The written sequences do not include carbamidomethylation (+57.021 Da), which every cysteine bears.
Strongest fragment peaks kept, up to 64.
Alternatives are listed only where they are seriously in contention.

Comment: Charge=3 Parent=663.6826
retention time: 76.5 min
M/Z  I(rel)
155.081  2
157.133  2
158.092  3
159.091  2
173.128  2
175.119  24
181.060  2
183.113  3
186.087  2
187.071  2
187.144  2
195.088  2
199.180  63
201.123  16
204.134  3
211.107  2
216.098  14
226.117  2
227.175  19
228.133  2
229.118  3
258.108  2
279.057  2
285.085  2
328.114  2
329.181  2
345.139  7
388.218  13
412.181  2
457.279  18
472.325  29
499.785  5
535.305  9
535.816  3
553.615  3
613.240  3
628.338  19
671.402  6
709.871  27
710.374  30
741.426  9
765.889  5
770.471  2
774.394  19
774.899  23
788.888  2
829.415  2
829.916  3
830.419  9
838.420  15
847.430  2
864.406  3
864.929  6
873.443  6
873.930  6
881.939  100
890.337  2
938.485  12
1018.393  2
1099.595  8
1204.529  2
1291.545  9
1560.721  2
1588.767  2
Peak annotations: [(175.119, "y1+"), (472.325, "y4+"), (741.426, "y7+"), (499.785, "y9++"), (535.305, "y10++"), (628.338, "y12++"), (709.871, "y13++"), (774.394, "y14++"), (838.420, "y15++"), (881.939, "y16++"), (938.485, "y17++"), (227.175, "b2+"), (158.092, "y1-NH3+"), (765.889, "y14-NH3++"), (829.415, "y15-H2O++"), (829.916, "y15-NH3++"), (199.180, "a2+"), (155.081, "PG internal"), (173.128, "IS-CO internal"), (183.113, "IS-H2O internal"), (187.071, "GE internal"), (201.123, "IS internal"), (216.098, "SQ internal"), (229.118, "DI internal"), (258.108, "QE internal"), (329.181, "ISQ internal"), (345.139, "SQE internal"), (710.374, "y13++ isotope"), (774.899, "y14++ isotope")]
Candidate peptides:
* IISQEYGEATRPGDIAIR [99%]
Chemical formula: C86H141N25O29 | Share of listed intensity explained: 77% | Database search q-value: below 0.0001 | Species: Ruegeria pomeroyi | Order not shown by the fragments: G7-E8, T10-R11, P12-D14, I15-I17

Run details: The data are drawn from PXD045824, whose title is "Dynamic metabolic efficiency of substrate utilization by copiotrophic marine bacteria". Organisms in this study: Alteromonas macleodii and Ruegeria pomeroyi DSS-3. Experimental condition: strain: DSS-3; material: cells; medium: acetate. Digestion was done with trypsin. Measured on Orbitrap Fusion.